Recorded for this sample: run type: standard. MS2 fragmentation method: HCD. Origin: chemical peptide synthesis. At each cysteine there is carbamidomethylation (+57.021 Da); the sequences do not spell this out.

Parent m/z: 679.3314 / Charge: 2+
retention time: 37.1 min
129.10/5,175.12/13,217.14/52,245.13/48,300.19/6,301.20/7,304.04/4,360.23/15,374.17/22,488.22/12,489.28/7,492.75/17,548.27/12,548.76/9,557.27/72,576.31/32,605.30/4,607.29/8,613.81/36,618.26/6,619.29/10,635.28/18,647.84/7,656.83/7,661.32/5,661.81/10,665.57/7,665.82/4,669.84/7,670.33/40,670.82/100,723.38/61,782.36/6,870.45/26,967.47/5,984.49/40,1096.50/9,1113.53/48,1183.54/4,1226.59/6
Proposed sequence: MLENFFSEGKR
Confidence: very high, 99%
Next best: -
Mods: none
Chemical formula: C60H92N16O18S
Calculated monoisotopic mass: 1356.6496 Da
Mass error: -1.0 ppm
Bond coverage: 9 of 10
Residues the ladder does not order: G9-K10
Ion assignments: 175.12 (y1) | 217.14 (a2) | 245.13 (b2) | 360.23 (y3) | 374.17 (b3) | 488.22 (b4) | 489.28 (y4) | 492.75 (y8 2+) | 548.27 (y9-H2O 2+) | 548.76 (y9-NH3 2+) | 557.27 (y9 2+) | 576.31 (y5) | 605.30 (y10-NH3 2+) | 607.29 (a5) | 613.81 (y10 2+) | 618.26 (b5-NH3) | 635.28 (b5) | 670.33 (parent-H2O 2+) | 670.82 (parent-NH3 2+) | 723.38 (y6) | 782.36 (b6) | 870.45 (y7) | 967.47 (y8-NH3) | 984.49 (y8) | 1096.50 (y9-NH3) | 1113.53 (y9) | 1183.54 (b10)